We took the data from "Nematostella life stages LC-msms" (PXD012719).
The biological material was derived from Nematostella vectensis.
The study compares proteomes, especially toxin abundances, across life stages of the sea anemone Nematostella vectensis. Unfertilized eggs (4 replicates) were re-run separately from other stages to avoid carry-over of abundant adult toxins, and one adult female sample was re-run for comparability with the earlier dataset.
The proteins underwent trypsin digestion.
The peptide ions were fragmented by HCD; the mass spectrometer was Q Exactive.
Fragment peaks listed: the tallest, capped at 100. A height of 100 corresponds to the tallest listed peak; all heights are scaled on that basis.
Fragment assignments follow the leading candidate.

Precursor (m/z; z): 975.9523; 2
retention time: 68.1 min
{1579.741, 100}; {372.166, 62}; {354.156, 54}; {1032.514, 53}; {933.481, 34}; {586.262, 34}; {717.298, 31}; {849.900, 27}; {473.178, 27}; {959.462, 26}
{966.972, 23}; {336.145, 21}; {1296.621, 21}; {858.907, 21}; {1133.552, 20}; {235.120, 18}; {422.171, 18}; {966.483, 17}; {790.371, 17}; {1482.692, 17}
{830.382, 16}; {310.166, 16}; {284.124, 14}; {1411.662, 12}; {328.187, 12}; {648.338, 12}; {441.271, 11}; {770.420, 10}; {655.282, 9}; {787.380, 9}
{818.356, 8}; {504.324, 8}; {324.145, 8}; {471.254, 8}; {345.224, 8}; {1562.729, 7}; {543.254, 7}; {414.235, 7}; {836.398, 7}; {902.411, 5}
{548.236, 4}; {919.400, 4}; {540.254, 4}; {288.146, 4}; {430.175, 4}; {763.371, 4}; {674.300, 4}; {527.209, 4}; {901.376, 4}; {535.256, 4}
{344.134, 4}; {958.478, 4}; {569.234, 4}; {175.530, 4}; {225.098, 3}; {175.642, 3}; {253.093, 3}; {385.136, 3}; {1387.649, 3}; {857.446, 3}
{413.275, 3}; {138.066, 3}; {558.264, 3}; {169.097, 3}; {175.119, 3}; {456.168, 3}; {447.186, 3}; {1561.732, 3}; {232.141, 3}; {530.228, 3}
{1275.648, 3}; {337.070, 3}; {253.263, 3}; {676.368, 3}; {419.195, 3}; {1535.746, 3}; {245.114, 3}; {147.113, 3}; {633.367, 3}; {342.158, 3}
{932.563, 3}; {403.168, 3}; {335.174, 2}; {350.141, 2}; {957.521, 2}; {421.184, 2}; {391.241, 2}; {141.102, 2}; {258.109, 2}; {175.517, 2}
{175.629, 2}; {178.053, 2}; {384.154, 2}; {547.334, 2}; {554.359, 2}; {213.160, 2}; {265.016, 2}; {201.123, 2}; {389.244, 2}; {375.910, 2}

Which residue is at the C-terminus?
R = arginine.

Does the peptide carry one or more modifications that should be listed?
Yes, the peptide carries carbamidomethylation on C11.

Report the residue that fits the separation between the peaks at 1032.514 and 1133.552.
A residue mass of 101.048, that of threonine (T), matches the observed gap of 101.038.

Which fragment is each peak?
y1 175.119
y2 232.141
y3 345.224
y6 676.368
y7 836.398
y9 1032.514
y10 1133.552
y11 1296.621
y12 1411.662
y13 1482.692
y14 1579.741
y14++ 790.371
y15++ 858.907
y16++ 902.411
b3 372.166
b5 540.254
b6 655.282
b7 818.356
b8 919.400
b10++ 558.264
y14-H2O 1561.732
y14-NH3 1562.729
y15-H2O++ 849.900
b3-H2O 354.156
b8-H2O 901.376
int(PA-CO) 141.102
int(PA) 169.097
int(SH) 225.098
int(HP) 235.120
int(PAD) 284.124
int(HPAD) 421.184
int(PADY) 447.186
int(PADYT) 548.236

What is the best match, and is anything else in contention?
1. FSHPADYTPVC[Carbamidomethyl]TTELGR (confidence 0.99)

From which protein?
Thioredoxin domain-containing protein (NEMVEDRAFT_v1g234225, A7RMT9), residues 34 to 50.

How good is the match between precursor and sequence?
-2.1 ppm, based on a calculated m/z of 975.9544.

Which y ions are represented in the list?
y1, y2, y3, y6, y7, y9, y10, y11, y12, y13, y14, y15 and y16.

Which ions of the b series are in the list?
b3, b5, b6, b7, b8 and b10.